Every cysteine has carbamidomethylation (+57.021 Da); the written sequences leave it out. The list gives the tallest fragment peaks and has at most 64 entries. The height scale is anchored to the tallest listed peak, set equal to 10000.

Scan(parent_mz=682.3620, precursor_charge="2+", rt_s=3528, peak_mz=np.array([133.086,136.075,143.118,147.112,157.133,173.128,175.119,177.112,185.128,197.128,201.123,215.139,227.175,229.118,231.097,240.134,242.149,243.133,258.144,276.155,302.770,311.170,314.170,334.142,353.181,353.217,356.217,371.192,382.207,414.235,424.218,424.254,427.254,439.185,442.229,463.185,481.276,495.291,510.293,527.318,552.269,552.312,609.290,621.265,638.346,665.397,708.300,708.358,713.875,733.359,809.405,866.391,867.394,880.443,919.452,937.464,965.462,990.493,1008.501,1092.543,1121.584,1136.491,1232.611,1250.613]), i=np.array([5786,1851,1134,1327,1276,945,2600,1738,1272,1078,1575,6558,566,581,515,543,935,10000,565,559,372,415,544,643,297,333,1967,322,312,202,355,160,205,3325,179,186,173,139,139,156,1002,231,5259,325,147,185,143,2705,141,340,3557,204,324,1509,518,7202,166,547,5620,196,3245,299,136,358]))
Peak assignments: y1 at 147.112; y2 at 276.155; y3 at 439.185; y4 at 552.269; y5 at 609.290; y6 at 708.358; y7 at 809.405; y8 at 880.443; y9 at 937.464; y10 at 1008.501; y11 at 1121.584; b2 at 243.133; b3 at 356.217; b4 at 427.254; y2-H2O at 258.144; y9-H2O at 919.452; y10-H2O at 990.493; y12-H2O at 1232.611; b7-H2O at 638.346; a2 at 215.139; LA-CO internal at 157.133; TV-CO internal at 173.128; LA internal at 185.128; TV internal at 201.123; LAG internal at 242.149; ELA internal at 314.170; GIM(diox) internal at 334.142; ELAG internal at 371.192; GIM(diox)E internal at 463.185
ID: LELAGATVGIM(diox)EK
How sure: highly likely, 90%
Modifications: dioxidation on M11
Formula: C58H102N14O21S
Calculated monoisotopic mass: 1362.7065 Da
Precursor mass error: +2.2 ppm
Explained intensity: 74%
Bonds covered: 11 of 12
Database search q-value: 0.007
Precursor neutral mass: 1362.709 Da
Stretches of unproven order: L1-E2

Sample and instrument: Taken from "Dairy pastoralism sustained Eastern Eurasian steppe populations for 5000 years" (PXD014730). Conditions of this sample: organism: Homo sapiens (ancient); material: dental calculus; extract: demineralized, SP3 protein extraction. Digested with trypsin. Spectrometer: Q Exactive.